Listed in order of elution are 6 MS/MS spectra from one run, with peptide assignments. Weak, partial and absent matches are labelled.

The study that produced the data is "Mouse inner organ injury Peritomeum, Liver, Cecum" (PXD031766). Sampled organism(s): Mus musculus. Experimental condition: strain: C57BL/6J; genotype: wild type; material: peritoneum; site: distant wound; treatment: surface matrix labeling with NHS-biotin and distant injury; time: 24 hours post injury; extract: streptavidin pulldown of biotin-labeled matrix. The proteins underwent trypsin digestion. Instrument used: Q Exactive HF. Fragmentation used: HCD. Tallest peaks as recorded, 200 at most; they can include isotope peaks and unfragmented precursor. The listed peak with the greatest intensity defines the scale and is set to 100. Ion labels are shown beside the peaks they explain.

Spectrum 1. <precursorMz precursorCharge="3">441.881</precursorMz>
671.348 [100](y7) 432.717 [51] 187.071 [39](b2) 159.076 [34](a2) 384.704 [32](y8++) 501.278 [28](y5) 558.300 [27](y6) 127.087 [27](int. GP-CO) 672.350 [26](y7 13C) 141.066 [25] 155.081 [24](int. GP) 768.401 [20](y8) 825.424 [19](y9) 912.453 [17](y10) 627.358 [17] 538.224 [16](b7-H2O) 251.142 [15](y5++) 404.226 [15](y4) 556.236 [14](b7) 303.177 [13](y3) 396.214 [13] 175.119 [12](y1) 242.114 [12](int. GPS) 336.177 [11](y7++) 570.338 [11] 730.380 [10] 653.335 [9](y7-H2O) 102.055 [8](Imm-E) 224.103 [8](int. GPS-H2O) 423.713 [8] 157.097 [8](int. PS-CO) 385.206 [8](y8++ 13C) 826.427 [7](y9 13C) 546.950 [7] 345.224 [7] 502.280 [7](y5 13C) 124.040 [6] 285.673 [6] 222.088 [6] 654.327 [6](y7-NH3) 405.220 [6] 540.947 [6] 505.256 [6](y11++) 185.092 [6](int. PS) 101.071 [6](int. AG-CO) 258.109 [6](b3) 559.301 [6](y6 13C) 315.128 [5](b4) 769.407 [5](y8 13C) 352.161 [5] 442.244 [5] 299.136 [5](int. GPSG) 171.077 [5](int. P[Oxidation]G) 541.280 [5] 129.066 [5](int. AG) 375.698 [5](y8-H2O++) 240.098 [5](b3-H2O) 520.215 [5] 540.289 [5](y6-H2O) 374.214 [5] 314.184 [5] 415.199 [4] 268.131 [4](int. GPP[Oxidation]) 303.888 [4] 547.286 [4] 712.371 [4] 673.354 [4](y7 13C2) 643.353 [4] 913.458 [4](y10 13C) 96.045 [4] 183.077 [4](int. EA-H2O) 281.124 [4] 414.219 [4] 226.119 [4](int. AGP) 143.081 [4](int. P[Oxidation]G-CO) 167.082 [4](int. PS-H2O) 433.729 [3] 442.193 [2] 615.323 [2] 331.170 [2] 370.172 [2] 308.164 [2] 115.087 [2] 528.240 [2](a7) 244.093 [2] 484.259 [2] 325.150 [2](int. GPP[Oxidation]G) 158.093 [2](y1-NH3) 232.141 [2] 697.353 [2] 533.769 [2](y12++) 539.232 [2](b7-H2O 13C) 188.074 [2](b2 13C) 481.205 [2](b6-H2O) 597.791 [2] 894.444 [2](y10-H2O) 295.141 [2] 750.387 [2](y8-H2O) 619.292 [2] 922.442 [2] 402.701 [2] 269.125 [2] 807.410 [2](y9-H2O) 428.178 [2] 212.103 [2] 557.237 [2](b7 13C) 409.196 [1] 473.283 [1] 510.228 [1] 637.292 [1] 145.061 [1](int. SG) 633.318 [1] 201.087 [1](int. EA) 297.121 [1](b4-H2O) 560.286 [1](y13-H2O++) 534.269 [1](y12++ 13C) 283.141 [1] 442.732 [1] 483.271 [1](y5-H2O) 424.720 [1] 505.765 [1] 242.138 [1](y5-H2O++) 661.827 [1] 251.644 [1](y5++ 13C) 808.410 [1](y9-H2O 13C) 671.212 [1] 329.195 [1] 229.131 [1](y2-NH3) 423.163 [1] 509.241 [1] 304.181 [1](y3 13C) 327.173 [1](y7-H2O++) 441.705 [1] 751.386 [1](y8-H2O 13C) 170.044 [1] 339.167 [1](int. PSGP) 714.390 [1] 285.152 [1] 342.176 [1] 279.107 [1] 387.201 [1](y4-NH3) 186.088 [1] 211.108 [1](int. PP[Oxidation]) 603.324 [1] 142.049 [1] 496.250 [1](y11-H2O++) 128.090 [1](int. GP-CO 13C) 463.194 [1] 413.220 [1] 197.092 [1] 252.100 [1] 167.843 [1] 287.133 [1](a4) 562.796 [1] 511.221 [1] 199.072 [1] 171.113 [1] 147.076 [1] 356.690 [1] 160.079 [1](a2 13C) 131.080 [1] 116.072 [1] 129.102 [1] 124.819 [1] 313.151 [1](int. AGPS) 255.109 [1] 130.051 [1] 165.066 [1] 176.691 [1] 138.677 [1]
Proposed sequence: GEAGPSGPP[Oxidation]GPTGAR
How sure: good
PTMs: oxidation on P9; Observed mass: 1322.621 Da

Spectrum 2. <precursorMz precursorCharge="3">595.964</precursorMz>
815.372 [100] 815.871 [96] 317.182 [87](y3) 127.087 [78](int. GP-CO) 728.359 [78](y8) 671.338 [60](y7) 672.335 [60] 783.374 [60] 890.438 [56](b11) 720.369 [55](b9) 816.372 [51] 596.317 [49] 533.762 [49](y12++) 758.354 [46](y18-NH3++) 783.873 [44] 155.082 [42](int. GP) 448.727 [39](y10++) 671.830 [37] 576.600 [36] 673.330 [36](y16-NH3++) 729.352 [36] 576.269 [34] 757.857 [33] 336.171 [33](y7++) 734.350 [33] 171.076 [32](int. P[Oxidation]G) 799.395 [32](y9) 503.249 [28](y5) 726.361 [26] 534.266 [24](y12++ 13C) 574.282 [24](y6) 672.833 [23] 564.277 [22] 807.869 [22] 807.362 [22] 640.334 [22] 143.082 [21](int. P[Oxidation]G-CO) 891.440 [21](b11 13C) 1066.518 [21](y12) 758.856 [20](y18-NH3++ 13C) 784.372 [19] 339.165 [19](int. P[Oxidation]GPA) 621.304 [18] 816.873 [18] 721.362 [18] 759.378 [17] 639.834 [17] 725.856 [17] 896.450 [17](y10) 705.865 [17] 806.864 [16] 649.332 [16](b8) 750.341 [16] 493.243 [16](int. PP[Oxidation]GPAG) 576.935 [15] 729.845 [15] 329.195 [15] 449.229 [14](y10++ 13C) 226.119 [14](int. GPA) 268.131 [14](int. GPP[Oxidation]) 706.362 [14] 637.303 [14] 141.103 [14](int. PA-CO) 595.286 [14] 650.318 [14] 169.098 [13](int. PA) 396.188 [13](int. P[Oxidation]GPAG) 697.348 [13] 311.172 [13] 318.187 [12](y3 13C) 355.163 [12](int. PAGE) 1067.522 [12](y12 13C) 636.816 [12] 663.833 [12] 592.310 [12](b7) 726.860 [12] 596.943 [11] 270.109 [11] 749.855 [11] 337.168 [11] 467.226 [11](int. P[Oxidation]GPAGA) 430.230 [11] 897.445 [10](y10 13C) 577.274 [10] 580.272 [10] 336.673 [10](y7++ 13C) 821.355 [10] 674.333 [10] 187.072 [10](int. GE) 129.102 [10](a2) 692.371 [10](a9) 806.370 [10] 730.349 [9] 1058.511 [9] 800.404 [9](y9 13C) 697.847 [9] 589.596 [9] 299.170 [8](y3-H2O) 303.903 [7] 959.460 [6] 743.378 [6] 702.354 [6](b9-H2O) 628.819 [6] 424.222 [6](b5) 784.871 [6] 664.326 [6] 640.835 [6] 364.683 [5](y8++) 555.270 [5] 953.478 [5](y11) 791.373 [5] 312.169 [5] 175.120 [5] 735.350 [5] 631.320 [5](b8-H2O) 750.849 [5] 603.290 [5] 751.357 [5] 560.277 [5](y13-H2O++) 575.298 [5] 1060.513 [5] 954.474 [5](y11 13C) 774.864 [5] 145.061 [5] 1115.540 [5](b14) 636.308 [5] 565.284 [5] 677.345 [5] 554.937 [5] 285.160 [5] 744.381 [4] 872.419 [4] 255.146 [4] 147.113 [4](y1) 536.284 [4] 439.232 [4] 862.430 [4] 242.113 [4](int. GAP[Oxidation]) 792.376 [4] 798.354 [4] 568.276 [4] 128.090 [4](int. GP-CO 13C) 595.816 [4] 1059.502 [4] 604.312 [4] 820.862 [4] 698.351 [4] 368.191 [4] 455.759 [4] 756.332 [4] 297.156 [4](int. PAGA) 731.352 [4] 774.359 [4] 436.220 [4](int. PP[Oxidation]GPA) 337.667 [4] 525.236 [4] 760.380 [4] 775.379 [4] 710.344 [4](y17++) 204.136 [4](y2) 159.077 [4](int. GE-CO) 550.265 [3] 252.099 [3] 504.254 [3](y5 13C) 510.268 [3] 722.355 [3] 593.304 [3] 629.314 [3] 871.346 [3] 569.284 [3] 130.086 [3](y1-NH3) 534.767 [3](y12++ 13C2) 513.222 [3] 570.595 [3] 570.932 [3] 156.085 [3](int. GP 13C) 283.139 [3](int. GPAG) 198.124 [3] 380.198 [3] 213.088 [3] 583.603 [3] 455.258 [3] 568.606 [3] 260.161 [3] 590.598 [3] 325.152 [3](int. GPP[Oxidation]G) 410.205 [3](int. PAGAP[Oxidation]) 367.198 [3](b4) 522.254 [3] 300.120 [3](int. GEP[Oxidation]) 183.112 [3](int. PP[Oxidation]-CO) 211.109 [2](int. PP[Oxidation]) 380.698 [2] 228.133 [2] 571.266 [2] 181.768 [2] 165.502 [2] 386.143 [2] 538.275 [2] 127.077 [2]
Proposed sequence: VGPP[Oxidation]GPAGAP[Oxidation]GPAGPAGEP[Oxidation]GK
How sure: fair
Observed mass: 1784.870 Da

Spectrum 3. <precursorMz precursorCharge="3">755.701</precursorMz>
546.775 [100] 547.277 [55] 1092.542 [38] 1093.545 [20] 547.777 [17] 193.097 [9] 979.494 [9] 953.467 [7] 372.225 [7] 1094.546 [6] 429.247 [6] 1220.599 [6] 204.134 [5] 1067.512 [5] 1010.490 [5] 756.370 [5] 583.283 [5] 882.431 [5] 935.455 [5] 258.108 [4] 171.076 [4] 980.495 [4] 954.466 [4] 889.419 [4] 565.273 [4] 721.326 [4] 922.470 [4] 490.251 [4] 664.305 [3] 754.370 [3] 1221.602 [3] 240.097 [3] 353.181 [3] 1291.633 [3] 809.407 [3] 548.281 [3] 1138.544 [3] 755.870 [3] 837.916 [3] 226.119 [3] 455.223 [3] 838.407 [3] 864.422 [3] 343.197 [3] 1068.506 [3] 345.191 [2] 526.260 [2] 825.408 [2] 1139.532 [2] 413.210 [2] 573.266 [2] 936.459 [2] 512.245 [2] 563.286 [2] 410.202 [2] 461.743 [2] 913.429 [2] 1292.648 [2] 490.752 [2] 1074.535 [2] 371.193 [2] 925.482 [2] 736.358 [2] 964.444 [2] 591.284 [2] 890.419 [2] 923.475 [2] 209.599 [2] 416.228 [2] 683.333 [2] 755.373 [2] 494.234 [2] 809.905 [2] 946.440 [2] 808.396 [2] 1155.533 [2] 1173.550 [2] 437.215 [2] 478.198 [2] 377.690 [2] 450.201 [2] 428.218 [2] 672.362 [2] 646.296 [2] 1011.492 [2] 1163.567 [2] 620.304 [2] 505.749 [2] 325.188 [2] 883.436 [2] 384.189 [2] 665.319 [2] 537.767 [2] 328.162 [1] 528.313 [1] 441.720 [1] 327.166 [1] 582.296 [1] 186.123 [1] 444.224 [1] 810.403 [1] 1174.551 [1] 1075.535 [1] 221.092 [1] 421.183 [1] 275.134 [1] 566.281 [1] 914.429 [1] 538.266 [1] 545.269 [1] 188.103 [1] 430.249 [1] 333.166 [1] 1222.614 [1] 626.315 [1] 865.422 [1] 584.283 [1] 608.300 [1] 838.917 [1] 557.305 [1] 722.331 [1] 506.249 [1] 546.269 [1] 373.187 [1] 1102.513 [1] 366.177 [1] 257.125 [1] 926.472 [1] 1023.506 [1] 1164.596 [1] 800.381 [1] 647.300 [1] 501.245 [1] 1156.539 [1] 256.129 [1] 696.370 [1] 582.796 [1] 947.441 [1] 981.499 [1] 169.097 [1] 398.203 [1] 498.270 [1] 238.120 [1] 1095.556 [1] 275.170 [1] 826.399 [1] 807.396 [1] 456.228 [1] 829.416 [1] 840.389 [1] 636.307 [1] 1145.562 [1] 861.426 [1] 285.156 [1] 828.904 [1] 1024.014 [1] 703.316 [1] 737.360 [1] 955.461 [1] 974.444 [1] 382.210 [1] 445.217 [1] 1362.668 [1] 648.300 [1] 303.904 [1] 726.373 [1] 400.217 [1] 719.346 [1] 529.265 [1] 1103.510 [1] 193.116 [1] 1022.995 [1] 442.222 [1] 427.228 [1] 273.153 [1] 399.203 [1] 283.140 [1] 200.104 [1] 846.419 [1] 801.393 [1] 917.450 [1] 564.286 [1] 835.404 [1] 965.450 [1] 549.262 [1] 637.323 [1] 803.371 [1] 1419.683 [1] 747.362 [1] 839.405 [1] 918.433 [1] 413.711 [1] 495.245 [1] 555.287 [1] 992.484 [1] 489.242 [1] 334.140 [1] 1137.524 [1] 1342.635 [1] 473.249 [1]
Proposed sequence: unassigned
Observed mass: 2264.081 Da

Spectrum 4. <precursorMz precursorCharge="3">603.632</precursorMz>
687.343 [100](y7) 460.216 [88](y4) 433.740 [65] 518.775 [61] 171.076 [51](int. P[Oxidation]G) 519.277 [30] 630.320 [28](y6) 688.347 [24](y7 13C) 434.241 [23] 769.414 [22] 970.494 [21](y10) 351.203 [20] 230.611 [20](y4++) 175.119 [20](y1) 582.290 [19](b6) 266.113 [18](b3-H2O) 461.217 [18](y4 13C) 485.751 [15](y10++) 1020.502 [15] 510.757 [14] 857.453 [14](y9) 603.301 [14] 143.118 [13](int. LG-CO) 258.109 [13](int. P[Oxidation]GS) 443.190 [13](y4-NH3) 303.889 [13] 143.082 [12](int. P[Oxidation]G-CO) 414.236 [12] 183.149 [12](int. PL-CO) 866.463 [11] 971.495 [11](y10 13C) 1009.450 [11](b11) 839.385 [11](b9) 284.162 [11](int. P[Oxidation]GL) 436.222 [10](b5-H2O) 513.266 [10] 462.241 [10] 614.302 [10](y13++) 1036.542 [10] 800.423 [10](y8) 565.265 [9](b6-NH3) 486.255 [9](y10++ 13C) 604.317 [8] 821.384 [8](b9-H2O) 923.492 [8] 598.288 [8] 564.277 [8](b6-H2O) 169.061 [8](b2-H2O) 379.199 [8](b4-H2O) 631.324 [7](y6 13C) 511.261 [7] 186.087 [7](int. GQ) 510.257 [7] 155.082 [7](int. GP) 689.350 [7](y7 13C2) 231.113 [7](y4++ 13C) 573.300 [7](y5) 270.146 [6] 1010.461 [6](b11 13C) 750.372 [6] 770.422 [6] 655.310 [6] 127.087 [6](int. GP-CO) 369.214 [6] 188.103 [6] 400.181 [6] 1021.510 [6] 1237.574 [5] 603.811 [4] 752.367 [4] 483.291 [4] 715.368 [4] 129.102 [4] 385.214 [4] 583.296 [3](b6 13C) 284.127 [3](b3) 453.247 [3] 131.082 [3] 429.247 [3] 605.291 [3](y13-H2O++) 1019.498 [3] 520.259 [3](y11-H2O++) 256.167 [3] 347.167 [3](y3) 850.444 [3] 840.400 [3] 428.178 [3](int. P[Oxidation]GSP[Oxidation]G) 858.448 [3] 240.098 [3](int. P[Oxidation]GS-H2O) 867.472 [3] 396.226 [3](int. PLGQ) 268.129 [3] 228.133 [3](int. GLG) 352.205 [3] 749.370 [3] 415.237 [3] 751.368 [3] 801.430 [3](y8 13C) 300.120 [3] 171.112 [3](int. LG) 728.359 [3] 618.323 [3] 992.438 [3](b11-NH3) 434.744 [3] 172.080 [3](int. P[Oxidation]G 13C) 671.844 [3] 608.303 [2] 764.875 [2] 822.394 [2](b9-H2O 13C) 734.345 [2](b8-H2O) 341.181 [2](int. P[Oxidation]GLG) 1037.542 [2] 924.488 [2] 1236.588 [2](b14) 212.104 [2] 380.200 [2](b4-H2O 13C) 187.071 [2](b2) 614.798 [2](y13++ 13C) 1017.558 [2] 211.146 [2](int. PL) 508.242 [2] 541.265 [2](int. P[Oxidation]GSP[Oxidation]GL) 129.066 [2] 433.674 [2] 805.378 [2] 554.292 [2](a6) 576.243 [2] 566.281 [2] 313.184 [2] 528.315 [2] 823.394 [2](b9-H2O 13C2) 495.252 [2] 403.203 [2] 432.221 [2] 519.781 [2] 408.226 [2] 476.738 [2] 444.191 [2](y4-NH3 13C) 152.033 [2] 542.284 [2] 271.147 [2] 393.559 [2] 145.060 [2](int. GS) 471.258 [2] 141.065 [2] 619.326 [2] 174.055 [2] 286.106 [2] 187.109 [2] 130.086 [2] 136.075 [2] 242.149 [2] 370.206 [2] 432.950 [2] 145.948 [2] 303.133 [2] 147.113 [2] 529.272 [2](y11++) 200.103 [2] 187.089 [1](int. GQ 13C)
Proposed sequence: EGPLGQP[Oxidation]GSP[Oxidation]GLGGLP[Oxidation]GDR
How sure: fair
Observed mass: 1807.874 Da

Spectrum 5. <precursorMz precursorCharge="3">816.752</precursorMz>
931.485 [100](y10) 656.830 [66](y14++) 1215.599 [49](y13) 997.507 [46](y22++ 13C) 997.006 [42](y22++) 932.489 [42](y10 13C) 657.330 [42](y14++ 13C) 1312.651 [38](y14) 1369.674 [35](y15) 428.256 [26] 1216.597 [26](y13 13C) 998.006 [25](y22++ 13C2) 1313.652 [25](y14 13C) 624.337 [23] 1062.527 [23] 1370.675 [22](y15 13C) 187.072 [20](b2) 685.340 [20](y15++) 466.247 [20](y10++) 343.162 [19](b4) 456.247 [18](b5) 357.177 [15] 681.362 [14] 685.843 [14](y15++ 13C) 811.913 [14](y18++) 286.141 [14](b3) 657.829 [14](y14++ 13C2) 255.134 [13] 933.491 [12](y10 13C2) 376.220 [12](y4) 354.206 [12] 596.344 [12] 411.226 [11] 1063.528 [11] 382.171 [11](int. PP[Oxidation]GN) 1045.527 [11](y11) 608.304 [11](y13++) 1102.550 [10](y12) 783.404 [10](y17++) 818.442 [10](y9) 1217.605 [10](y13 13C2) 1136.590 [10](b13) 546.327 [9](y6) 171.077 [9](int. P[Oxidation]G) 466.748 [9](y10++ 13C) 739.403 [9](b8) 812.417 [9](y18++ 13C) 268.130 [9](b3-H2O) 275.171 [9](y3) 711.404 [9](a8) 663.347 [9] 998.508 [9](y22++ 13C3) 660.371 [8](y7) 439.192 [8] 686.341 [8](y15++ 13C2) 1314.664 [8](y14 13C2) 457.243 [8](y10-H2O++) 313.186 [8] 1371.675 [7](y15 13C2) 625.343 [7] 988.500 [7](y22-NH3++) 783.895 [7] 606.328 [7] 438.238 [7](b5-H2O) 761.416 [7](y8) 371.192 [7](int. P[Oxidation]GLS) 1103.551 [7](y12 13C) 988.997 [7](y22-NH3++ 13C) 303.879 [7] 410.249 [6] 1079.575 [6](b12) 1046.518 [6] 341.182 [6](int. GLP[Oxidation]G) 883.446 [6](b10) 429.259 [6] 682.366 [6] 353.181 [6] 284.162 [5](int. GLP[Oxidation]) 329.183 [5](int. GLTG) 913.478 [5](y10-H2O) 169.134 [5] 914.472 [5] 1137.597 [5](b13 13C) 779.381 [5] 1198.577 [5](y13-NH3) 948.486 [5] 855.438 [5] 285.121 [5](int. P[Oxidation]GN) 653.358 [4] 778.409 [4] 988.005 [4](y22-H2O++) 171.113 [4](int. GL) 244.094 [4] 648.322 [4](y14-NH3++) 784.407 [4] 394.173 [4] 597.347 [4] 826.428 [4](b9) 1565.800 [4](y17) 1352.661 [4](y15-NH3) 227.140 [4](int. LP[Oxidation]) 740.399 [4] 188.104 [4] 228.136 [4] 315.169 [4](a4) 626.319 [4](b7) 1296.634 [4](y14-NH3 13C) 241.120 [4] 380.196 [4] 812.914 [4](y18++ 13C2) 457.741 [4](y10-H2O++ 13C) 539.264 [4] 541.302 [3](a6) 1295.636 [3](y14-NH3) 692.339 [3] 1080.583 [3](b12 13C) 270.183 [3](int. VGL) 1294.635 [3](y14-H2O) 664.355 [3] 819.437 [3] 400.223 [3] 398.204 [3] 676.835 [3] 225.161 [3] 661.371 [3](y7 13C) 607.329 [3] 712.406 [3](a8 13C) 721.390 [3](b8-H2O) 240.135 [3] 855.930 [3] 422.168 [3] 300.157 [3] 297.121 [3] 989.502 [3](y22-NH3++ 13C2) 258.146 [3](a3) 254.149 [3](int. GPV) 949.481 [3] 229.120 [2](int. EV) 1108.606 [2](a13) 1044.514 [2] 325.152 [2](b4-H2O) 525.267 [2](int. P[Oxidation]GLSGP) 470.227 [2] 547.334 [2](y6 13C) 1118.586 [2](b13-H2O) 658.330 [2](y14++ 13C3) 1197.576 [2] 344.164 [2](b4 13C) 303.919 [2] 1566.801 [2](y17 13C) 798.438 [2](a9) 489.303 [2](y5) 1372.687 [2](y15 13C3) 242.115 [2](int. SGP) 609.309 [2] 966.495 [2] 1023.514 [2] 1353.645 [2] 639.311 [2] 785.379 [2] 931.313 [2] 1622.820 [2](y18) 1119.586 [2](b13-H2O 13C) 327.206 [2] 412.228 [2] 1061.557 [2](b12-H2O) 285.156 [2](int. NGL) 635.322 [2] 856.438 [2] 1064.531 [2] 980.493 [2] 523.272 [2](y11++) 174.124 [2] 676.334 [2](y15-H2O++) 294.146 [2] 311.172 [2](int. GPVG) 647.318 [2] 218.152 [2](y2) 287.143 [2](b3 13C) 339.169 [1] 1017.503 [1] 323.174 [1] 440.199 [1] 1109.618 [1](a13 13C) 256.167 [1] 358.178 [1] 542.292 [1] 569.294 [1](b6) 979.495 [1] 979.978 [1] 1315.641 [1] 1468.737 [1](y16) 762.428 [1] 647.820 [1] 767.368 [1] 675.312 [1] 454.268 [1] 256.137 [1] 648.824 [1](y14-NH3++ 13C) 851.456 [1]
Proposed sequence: GEVGLP[Oxidation]GLSGPVGPP[Oxidation]GNP[Oxidation]GTNGLTGAK
How sure: fair
Observed mass: 2447.234 Da

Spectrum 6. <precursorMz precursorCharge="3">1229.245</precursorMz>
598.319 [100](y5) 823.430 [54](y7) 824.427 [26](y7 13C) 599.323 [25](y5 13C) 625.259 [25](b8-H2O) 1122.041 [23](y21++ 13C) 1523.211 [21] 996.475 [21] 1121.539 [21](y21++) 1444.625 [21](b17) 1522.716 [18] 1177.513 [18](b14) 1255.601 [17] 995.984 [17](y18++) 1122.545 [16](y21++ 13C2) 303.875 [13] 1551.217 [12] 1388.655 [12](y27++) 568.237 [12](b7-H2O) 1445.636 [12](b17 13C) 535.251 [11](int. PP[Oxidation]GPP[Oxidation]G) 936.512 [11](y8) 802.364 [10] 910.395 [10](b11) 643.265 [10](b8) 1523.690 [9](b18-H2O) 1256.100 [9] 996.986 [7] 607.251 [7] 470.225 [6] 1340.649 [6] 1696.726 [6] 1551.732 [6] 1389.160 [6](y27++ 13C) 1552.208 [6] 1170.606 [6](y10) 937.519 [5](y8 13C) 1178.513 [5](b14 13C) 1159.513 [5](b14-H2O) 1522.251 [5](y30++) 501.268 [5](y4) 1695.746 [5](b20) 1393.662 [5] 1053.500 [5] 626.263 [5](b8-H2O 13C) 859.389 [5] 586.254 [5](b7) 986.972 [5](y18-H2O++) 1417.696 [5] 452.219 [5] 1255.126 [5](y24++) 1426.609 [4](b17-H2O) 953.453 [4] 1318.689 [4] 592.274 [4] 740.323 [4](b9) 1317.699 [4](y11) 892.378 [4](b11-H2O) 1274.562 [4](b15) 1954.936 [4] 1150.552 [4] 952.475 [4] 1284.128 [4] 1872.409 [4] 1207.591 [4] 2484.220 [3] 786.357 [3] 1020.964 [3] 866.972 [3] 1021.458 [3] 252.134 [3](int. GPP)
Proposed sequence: TGDSGPAGPP[Oxidation]GPP[Oxidation]GPP[Oxidation]GPPGPPSGGYDFSFLPQPPQEK
How sure: speculative
Observed mass: 3684.713 Da